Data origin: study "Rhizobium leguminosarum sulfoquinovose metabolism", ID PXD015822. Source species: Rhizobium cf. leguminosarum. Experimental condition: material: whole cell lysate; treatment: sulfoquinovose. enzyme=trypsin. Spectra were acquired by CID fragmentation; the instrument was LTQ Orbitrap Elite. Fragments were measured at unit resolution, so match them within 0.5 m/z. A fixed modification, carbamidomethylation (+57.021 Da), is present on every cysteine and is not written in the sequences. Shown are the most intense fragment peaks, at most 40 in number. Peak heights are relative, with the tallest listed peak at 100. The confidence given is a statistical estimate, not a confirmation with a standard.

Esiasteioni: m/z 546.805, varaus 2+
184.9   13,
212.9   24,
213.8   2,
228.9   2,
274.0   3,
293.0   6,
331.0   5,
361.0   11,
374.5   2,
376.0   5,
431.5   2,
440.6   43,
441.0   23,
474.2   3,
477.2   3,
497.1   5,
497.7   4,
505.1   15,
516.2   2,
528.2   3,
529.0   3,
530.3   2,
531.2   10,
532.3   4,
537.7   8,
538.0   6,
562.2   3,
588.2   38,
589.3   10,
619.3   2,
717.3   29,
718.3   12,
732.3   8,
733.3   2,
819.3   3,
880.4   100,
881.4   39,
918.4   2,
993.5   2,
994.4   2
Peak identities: y8 at 880.4, y8++ at 440.6, y8 isotope at 881.4, y6 at 588.2, y7 at 717.3, b2 at 212.9, b4 at 505.1, y7 isotope at 718.3, y3 at 361.0, y5 at 531.2, y6 isotope at 589.3, precursor-H2O++ at 537.7, b7 at 732.3, b3 at 376.0, y9++ at 497.1, y5 isotope at 532.3, b8 at 819.3, y2 at 274.0, y4 at 474.2, b5 at 562.2, a4 at 477.2, b6 at 619.3, y9 at 993.5, b9 at 918.4, b7 isotope at 733.3
Sequence: VLYEGGLSVR [0.99]
Chemical formula: C49H81N13O15 | Cleavages seen: 9 of 9 | Stretches of unproven order: none